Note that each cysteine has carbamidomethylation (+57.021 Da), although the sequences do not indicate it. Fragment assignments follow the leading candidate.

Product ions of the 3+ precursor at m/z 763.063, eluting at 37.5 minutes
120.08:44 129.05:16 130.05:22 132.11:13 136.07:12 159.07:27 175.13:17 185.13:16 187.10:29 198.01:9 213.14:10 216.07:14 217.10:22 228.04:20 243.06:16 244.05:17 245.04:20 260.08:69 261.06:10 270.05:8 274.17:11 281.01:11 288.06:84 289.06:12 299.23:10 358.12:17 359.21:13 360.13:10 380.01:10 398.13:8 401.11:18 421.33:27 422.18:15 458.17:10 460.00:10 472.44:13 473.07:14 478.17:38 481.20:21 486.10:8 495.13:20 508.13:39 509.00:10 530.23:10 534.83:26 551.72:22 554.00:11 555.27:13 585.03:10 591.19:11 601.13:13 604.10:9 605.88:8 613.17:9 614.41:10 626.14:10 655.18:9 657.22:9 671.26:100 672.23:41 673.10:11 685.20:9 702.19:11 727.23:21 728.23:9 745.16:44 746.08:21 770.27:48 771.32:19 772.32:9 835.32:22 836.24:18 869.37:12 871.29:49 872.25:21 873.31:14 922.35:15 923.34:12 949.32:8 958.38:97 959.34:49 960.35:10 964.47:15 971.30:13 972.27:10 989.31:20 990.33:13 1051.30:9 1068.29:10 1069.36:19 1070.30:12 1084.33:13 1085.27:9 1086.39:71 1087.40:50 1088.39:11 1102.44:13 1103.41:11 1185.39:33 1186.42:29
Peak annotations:
274.17: y2 +VR
508.13: y4 +SF
671.26: y5 +Y
770.27: y6 +V
871.29: y7 +T
958.38: y8 +S
1086.39: y9 +Q
1185.39: y10 +V
288.06: b2 +TW
401.11: b3 +L
745.16: b6 +ETN
989.31: b8 +PF
1102.44: b9 +L
551.72: b9(2+)
601.13: b10(2+) +V
270.05: b2-H2O
613.17: b5-H2O
727.23: b6-H2O
971.30: b8-H2O
260.08: a2
120.08: imm(F)
136.07: imm(Y)
159.07: imm(W)
509.00: y4 isotope
672.23: y5 isotope
746.08: b6 isotope
771.32: y6 isotope
872.25: y7 isotope
959.34: y8 isotope
990.33: b8 isotope
1087.40: y9 isotope
1103.41: b9 isotope
1186.42: y10 isotope
Putative peptide: TWLETNPFLVQSTVYSFVR 0.99
Calculated mass: 2286.1685 Da; Intensity explained: 55%; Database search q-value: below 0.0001; Protein match: Integrator complex subunit 3 (IntS3, Q7PLS8); Observed mass: 2286.167 Da; Order not fixed by the main ion series: T1-W2, E4-N6, P7-F8, S16-F17, V18-R19

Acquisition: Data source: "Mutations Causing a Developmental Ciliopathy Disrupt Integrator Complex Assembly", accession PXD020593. Species in the dataset: Drosophila melanogaster and Homo sapiens. Recorded for this sample: strain: S2. The peptides come from proteins digested with trypsin. Data acquired on Orbitrap Fusion. MS2 resolution: low (0.5 m/z tolerance).